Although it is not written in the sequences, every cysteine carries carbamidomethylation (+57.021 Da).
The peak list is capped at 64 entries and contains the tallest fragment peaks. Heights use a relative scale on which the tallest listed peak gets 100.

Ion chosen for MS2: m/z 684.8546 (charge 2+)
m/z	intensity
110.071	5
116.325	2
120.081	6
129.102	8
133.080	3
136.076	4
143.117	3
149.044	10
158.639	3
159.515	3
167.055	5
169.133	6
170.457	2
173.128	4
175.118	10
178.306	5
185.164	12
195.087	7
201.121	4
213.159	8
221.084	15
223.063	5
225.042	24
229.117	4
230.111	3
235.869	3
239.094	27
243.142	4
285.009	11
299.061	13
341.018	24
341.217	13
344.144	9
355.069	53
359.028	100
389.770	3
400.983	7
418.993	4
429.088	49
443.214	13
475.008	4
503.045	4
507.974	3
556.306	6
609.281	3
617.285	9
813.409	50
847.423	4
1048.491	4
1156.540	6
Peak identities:
175.118,y1
617.285,y5
813.409,y7
1156.540,y10
213.159,b2
443.214,b4
556.306,b5
185.164,a2
Proposed sequence: VIDDIPVPSEER (good, 90%)
Elemental formula: C59H97N15O22
Theoretical neutral mass: 1367.6933 Da
Explained intensity: 20%
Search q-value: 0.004
Measured neutral mass: 1367.695 Da
Stretches of unproven order: V1-I2, P6-V7, P8-E11

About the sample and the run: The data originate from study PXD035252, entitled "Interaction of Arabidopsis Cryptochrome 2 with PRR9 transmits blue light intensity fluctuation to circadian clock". Sample origin: Arabidopsis thaliana. The sample: genotype: PRR9:PRR9-GFP transgenic; material: seedlings; treatment: blue light 40 µmol m-2 s-1; time: 5 h blue light from ZT0 (ZT5); medium: MS medium with 3% sucrose; extract: GFP-Trap immunoprecipitation of PRR9-GFP, on-bead trypsin digest. Proteins were subjected to digestion with trypsin. Instrument = Orbitrap Fusion Lumos; fragmentation = HCD.